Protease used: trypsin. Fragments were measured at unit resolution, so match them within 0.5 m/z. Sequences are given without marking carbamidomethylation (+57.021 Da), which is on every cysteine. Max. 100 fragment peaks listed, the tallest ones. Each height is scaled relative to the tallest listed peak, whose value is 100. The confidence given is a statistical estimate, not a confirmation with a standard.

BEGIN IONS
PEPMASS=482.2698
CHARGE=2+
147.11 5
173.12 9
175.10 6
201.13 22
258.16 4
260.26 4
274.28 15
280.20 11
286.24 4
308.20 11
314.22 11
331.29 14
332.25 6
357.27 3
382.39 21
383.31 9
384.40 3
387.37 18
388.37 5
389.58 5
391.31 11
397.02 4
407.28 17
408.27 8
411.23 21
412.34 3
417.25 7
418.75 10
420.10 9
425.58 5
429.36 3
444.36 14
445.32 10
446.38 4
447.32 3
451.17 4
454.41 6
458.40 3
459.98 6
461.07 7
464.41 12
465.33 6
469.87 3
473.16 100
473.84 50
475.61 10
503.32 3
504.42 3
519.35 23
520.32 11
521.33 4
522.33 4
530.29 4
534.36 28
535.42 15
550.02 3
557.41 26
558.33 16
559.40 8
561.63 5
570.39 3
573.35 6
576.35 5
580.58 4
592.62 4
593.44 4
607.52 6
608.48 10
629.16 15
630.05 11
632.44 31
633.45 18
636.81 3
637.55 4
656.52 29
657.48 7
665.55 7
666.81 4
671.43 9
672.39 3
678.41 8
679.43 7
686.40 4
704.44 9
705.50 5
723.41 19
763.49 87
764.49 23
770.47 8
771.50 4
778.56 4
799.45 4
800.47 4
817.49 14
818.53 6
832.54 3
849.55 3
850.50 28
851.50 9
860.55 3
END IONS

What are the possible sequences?
LSMLQMIK
Match probability: 0.99

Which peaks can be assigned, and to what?
147.11 is y1+; 173.12 is a2+; 201.13 is b2+; 260.26 is y2+; 314.22 is b3-H2O+; 332.25 is b3+; 382.39 is y6++; 391.31 is y3+; 473.16 is prec-H2O++; 519.35 is y4+; 573.35 is b5+; 632.44 is y5+; 686.40 is b6-H2O+; 704.44 is b6+; 705.50 is b6+ isotope; 763.49 is y6+; 764.49 is y6+ isotope; 799.45 is b7-H2O+; 800.47 is b7-NH3+; 817.49 is b7+; 818.53 is b7+ isotope; 832.54 is y7-H2O+; 850.50 is y7+; 851.50 is y7+ isotope

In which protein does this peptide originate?
Uncharacterized protein (A0A8W8LQY7), residues 381 to 388; number of other genes with the same peptide: 2.